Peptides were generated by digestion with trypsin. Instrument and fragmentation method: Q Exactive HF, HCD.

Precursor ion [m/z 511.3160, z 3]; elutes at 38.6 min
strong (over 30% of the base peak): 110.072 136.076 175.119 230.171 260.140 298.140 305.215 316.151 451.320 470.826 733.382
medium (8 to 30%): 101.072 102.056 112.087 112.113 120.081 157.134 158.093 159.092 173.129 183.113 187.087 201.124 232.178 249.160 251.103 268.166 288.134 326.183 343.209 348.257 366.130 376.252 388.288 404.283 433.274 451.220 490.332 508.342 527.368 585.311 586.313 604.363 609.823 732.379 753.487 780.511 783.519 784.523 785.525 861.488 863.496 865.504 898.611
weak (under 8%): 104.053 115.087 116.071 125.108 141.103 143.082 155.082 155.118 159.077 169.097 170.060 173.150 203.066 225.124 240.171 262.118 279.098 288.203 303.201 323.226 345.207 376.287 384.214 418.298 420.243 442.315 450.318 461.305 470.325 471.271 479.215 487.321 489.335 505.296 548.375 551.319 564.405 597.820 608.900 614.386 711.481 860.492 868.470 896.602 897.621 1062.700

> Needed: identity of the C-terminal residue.
Lysine, symbol K.

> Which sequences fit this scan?
LSDYIGK[TMTpro]K[TMTpro]
Confidence in the match: 99%
Other candidates: none found

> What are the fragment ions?
Y immonium 136.08; a2 173.13; b2-H2O 183.11; b2 201.12; b3-H2O 298.14; tag ion 305.22; b3 316.15; int(SDY) 366.13; y2++ 442.32; a4 451.22; y1 451.32; y3++ 470.83; b4 479.22; y4++ 527.37; y5++ 608.90

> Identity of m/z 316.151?
Peak m/z 316.151 -> b3: the first 3 residues (LSD), charge 1+.

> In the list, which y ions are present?
y1, y2, y3, y4 and y5.

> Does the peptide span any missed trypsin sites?
Missed sites: 1, after K7.

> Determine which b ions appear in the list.
b2, b3 and b4.